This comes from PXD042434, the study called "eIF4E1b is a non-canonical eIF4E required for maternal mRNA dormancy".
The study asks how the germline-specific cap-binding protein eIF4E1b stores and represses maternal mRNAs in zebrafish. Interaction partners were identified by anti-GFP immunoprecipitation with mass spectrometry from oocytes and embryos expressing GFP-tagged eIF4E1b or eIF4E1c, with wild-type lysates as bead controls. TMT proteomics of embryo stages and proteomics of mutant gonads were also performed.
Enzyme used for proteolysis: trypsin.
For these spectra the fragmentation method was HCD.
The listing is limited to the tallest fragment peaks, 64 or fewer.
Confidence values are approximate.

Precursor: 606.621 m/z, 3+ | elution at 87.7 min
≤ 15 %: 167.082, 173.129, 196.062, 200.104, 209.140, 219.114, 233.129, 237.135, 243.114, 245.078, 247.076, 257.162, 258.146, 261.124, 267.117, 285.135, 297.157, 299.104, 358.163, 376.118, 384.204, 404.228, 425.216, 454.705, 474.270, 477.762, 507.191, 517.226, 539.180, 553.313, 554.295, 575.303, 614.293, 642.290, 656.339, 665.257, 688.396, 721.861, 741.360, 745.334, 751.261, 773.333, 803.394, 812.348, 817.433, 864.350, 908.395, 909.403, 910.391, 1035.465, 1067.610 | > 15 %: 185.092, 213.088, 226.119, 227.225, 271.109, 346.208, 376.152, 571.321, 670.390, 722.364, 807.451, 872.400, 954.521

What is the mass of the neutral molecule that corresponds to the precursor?
1816.841 Da, found by subtracting 1.00728 from the m/z and multiplying the difference by 3.

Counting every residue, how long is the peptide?
Its length is 15 residues.

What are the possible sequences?
DPYMDEIFHVPQAQK (prob. 99%)

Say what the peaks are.
185.092 a2 | 200.104 internal QA | 209.140 internal HV-CO | 213.088 b2 | 226.119 internal PQ | 233.129 internal PY-CO | 237.135 internal HV | 245.078 internal DE | 247.076 internal MD | 257.162 y2-H2O | 258.146 y2-NH3 | 261.124 internal PY | 285.135 internal FH | 297.157 internal PQA | 346.208 y3 | 358.163 internal DEI | 376.118 internal MDE | 376.152 b3 | 384.204 internal FHV | 404.228 y7^2+ | 425.216 internal PQAQ | 474.270 y4 | 477.762 y8^2+ | 507.191 b4 | 539.180 internal YMDE | 554.295 y5-NH3 | 571.321 y5 | 656.339 y11^2+ | 670.390 y6 | 721.861 y12^2+ | 751.261 b6 | 803.394 y13^2+ | 807.451 y7 | 864.350 b7 | 954.521 y8 | 1067.610 y9

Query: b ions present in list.
b2, b3, b4, b6 and b7.

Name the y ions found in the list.
y3, y4, y5, y6, y7, y8, y9, y11, y12 and y13.

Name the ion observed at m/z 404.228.
m/z 404.228 is y7^2+: the last 7 residues (HVPQAQK), charge 2+.